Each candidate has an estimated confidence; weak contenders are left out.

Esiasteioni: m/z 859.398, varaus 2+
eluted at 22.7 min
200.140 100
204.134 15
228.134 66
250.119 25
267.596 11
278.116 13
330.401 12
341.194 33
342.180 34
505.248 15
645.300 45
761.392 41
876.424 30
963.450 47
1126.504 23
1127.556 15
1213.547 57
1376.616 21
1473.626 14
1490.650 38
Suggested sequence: NINYSYSN(+0.98)GSYLHGK
Confidence: 99%
Not ruled out: none close
Mods: deamidation on N8
Formula: C76H108N20O26
Explained intensity: 81%
Bonds covered: 9 of 14
Residues the ladder does not order: N1-I2, G9-L12, G14-K15
Ion assignments: 204.134: y2, 341.194: y3, 761.392: y7, 876.424: y8, 963.450: y9, 1126.504: y10, 1213.547: y11, 1376.616: y12, 1490.650: y13, 228.134: b2, 342.180: b3, 505.248: b4, 1473.626: y13-NH3, 200.140: a2

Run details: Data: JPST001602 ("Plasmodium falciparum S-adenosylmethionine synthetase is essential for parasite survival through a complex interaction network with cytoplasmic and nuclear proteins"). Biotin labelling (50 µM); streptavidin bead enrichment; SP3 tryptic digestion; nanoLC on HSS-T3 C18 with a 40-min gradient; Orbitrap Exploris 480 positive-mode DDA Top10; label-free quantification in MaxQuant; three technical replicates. Digestion was done with trypsin. Peptides were fragmented with HCD.